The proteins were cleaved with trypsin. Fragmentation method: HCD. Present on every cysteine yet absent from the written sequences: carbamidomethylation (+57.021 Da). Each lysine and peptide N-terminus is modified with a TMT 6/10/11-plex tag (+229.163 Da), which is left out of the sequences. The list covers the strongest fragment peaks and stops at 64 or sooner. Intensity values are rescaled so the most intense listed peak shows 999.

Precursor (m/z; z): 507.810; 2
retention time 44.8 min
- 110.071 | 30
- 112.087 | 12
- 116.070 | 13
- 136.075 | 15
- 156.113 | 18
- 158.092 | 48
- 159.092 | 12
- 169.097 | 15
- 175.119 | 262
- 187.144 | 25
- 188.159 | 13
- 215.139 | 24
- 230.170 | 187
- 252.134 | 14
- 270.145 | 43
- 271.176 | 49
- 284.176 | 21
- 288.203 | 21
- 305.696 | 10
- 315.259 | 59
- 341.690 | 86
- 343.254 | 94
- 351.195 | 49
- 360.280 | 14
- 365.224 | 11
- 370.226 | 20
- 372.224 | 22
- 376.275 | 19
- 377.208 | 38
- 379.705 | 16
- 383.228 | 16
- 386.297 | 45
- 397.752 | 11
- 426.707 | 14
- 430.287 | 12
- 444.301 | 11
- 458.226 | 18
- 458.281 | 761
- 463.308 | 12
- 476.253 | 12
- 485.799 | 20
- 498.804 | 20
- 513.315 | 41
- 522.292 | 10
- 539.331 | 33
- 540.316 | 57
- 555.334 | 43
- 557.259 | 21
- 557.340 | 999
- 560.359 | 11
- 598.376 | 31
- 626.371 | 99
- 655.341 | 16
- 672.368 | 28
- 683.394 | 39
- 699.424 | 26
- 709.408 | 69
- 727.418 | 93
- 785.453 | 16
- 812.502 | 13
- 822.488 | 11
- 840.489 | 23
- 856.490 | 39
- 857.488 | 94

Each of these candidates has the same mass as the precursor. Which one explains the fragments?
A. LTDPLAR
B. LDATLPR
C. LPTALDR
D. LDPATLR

It's D: LDPATLR. How many b and y ions match? 5 for A, 6 for B, 4 for C and 9 for D.

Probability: 0.99
Peak labels: 112.087 [R-NH3 immonium], 158.092 [y1-NH3+], 169.097 [PA internal], 175.119 [y1+], 187.144 [TL-CO internal], 215.139 [TL internal], 230.170 [whole tag], 252.134 [PAT-H2O internal], 270.145 [PAT internal], 271.176 [y2-NH3+], 288.203 [y2+], 315.259 [a1+], 343.254 [b1+], 372.224 [y3-NH3+], 383.228 [PATL internal], 430.287 [a2+], 458.281 [b2+], 498.804 [precursor-H2O++], 539.331 [y5-H2O+], 540.316 [y5-NH3+], 555.334 [b3+], 557.340 [y5+], 598.376 [a4+], 626.371 [b4+], 655.341 [y6-NH3+], 672.368 [y6+], 699.424 [a5+], 709.408 [b5-H2O+], 727.418 [b5+], 822.488 [b6-H2O+]